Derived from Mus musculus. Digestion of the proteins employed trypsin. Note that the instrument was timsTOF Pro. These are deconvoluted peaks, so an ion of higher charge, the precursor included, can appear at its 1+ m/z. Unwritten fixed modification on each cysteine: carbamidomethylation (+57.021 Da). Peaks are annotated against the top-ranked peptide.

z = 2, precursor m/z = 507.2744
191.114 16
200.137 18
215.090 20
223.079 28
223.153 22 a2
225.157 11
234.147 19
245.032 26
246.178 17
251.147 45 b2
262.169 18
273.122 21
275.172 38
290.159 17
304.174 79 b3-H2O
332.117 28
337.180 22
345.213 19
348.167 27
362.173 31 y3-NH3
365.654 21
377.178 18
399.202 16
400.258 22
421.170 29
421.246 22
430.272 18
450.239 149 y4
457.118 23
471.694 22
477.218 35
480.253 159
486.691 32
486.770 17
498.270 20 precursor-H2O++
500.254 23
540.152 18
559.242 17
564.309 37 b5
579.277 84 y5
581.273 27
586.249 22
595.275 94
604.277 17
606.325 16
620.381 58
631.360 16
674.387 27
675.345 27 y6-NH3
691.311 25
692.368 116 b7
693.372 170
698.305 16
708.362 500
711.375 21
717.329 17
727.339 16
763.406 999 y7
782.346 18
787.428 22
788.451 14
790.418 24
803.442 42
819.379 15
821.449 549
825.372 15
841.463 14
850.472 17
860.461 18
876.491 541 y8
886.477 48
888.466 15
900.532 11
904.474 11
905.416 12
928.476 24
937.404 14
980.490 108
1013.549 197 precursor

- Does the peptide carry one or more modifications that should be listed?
  No, none.

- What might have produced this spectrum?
  HLALEAGFR (very likely)

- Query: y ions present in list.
  y4, y5, y7 and y8.

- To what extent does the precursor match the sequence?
  Since the calculated m/z is 507.2800, the error works out to -11.0 ppm.